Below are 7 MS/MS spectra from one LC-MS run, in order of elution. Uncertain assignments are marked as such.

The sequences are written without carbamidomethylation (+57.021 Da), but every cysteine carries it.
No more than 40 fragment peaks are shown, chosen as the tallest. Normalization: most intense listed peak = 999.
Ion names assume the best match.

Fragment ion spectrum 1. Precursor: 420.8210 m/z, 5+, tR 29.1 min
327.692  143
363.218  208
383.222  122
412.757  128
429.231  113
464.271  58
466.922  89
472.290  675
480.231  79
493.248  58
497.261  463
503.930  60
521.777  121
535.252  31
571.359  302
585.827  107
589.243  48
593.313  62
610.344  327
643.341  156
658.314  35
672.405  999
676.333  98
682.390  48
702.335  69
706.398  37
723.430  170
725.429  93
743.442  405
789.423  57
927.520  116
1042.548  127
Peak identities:
| m/z | ion |
|---|---|
| 383.22 | y3 +HAR |
| 497.26 | y4 +N |
| 610.34 | y5 +I |
| 723.43 | y6 +L |
| 927.52 | y8 +GF |
| 464.27 | y8^2+ |
| 1042.55 | y9 +D |
| 521.78 | y9^2+ |
| 585.83 | y10^2+ +K |
| 643.34 | y11^2+ +D |
| 429.23 | y11^3+ |
| 466.92 | y12^3+ +I |
| 702.34 | b6 |
| 480.23 | y4-NH3 |
| 593.31 | y5-NH3 |
| 706.40 | y6-NH3 |
Ranked matches:
1. LKEDSEIDKDGFLINHAR	almost certain

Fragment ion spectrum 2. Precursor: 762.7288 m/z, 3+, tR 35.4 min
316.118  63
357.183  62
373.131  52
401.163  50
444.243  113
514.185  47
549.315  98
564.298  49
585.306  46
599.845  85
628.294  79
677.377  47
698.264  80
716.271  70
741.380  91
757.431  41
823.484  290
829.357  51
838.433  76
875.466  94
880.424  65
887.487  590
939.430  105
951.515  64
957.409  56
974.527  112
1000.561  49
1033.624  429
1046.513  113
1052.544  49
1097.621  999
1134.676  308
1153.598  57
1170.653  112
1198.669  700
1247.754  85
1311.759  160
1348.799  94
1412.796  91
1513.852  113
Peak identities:
| m/z | ion |
|---|---|
| 887.49 | y7 |
| 444.24 | y7^2+ |
| 1000.56 | y8 +L |
| 1097.62 | y9 +P |
| 549.32 | y9^2+ |
| 1198.67 | y10 +T |
| 599.85 | y10^2+ |
| 1311.76 | y11 +I |
| 1412.80 | y12 +T |
| 1513.85 | y13 +T |
| 757.43 | y13^2+ |
| 357.18 | b3 +IQD |
| 823.48 | y7-CH4SO |
| 1033.62 | y9-CH4SO |
| 1134.68 | y10-CH4SO |
| 1247.75 | y11-CH4SO |
| 1348.80 | y12-CH4SO |
| 957.41 | b9-H2O |
| 316.12 | DEA internal |
| 628.29 | PHM[+15.9949]FV internal |
| 741.38 | PHM[+15.9949]FVI internal |
Ranked matches:
1. IQDEASETTITPLPHM[+15.9949]FVIK	highly likely

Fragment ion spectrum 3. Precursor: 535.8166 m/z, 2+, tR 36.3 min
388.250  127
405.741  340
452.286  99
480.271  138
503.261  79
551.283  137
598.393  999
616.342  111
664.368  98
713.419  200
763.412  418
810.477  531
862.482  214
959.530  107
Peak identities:
| m/z | ion |
|---|---|
| 388.25 | y3 +QIK |
| 598.39 | y5 +PI |
| 713.42 | y6 +D |
| 810.48 | y7 +P |
| 405.74 | y7^2+ |
| 452.29 | PIQI internal |
| 551.28 | PDPIQ internal |
| 664.37 | PDPIQI internal |
Ranked matches:
1. FLPDPIQIK	almost certain

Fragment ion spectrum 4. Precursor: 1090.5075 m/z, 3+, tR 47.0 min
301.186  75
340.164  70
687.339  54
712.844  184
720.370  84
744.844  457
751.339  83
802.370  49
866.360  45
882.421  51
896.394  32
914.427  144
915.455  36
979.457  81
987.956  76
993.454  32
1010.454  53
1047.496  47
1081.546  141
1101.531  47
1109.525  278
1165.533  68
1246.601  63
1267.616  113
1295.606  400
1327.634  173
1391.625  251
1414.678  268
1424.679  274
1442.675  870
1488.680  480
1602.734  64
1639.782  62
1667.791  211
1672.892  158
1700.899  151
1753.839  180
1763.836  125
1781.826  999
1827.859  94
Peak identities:
| m/z | ion |
|---|---|
| 751.34 | y7 |
| 866.36 | y8 +D |
| 979.46 | y9 +L |
| 1165.53 | y10 +W |
| 1391.63 | y12 +PE |
| 1488.68 | y13 +P |
| 744.84 | y13^2+ |
| 1602.73 | y14 +N |
| 1827.86 | y17 +PGA |
| 914.43 | y17^2+ |
| 987.96 | y18^2+ +F |
| 1010.45 | b9 |
| 1109.53 | b10 +V |
| 1295.61 | b11 +W |
| 1442.68 | b12 +F |
| 1667.79 | b15 +PGA |
| 1781.83 | b16 +N |
| 802.37 | y8-CH4SO |
| 915.46 | y9-CH4SO |
| 1101.53 | y10-CH4SO |
| 1327.63 | y12-CH4SO |
| 1424.68 | b12-H2O |
| 712.84 | b12-H2O^2+ |
| 1763.84 | b16-H2O |
| 882.42 | b16-H2O^2+ |
| 1267.62 | a11 |
| 1414.68 | a12 |
| 1639.78 | a15 |
| 1753.84 | a16 |
| 340.16 | PGAN internal |
Ranked matches:
1. [-17.0265]-QVQDDGDRLVWFPGANPPEWLDGSM[+15.9949]IGDR	highly likely

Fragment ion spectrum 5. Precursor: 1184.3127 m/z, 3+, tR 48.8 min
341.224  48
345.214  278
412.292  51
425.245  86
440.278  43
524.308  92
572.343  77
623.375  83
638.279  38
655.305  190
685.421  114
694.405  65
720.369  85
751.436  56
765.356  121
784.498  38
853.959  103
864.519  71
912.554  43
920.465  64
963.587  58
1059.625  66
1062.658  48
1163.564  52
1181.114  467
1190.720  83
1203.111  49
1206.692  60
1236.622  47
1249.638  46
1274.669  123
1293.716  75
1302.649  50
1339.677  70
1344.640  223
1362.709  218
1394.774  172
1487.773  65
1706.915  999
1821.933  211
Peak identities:
| m/z | ion |
|---|---|
| 345.21 | y3 +PTK |
| 572.34 | y5 +NI |
| 685.42 | y6 +L |
| 784.50 | y7 +V |
| 912.55 | y8 +Q |
| 1059.63 | y9 +F |
| 1206.69 | y10 +F |
| 1293.72 | y11 +S |
| 1394.77 | y12 +T |
| 1706.92 | y15 +PSQ |
| 853.96 | y15^2+ |
| 1821.93 | y16 +D |
| 1181.11 | y22^2+ |
| 864.52 | b9 |
| 963.59 | b10 +V |
| 1062.66 | b11 +V |
| 1190.72 | b12 +Q |
| 1236.62 | y23-NH3^2+ |
| 524.31 | PIDVV internal |
| 623.38 | PIDVVV internal |
Ranked matches:
1. VGLVAPIDVVVQPGNTGLDPSQTSFFQVLNIPTK	highly likely

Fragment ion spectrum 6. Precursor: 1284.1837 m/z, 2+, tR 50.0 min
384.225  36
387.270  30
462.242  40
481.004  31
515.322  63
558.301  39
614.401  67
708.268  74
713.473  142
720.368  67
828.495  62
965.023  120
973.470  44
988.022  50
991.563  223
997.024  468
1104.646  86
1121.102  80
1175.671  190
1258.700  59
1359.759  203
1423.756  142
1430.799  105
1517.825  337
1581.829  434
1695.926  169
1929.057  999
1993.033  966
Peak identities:
| m/z | ion |
|---|---|
| 387.27 | y3 +LVR |
| 515.32 | y4 +Q |
| 614.40 | y5 +V |
| 713.47 | y6 +V |
| 828.50 | y7 +D |
| 991.56 | y8 +Y |
| 1104.65 | y9 +I |
| 1175.67 | y10 +A |
| 1423.76 | y12 +TM[+15.9949] |
| 1581.83 | y14 +SA |
| 1993.03 | y19 |
| 997.02 | y19^2+ |
| 1359.76 | y12-CH4SO |
| 1430.80 | y13-CH4SO |
| 1517.83 | y14-CH4SO |
| 965.02 | y19-CH4SO^2+ |
| 988.02 | y19-H2O^2+ |
| 558.30 | b5-NH3 |
Ranked matches:
1. LFINSPGGSLSATM[+15.9949]AIYDVVQLVR	highly likely

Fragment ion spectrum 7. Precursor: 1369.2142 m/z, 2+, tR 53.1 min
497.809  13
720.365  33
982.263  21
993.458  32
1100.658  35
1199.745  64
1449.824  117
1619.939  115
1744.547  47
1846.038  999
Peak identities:
| m/z | ion |
|---|---|
| 1100.66 | y10 |
| 1199.75 | y11 +V |
| 1449.82 | y13 +SY |
| 1619.94 | y15 +GL |
| 1846.04 | y17 +PE |
Ranked matches:
1. LAESSDTSTPEGLSYVLTEATLALLR	about even

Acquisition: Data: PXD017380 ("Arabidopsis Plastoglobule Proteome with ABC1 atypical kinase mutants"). The material is from Arabidopsis thaliana. The sample: strain: Col-0; time: 2.5 weeks growth; medium: soil, 16 hour photoperiod. The protease used was trypsin. The instrument used was Q Exactive.